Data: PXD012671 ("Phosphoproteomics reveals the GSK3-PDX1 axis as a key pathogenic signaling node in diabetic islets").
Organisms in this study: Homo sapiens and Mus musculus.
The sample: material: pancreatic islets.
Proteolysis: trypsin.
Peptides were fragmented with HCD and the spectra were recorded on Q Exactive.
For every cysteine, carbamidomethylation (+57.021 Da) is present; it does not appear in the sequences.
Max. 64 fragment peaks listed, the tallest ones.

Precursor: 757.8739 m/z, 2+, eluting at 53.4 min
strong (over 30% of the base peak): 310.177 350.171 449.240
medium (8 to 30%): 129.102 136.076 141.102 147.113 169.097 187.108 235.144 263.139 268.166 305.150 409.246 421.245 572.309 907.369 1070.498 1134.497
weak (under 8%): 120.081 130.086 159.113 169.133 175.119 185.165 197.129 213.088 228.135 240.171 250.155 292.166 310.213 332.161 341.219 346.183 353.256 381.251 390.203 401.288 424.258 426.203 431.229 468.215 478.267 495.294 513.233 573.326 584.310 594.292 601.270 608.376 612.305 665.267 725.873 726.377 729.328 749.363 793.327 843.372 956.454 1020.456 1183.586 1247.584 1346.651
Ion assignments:
y1 +R	175.12
y3 +NG	346.18
y6 +GM(ox)D	665.27
y7 +Q	793.33
y8 +N	907.37
y9 +L	1020.46
y10 +N	1134.50
y11 +L	1247.58
y12 +V	1346.65
b2 +AP	169.10
b3 +V	268.17
b4 +L	381.25
b5 +N	495.29
b6 +L	608.38
y6-CH4SO	601.27
y7-CH4SO	729.33
y8-CH4SO	843.37
y9-CH4SO	956.45
y10-CH4SO	1070.50
y11-CH4SO	1183.59
b3-H2O	250.16
b5-NH3	478.27
a2	141.10
a3	240.17
a4	353.26
precursor-CH4SO++	725.87
precursor-NH3++	749.36
int PVL	310.21
int LNL	341.22
int PVLN	424.26
precursor-CH4SO++ iso1	726.38
Suggested sequence: APVLNLNQGM(ox)DNGR
Chance of being right: 99%
PTMs: oxidation on M10 | Chemical formula: C61H103N21O22S | Error: +1.7 ppm | Cleavages seen: 9 of 13 | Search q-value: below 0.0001 | Source protein: Starch-binding domain-containing protein 1 (STBD1, O95210) | Position in protein: 223-236 | Order taken from the database: A1-P2, G9-D11, N12-G13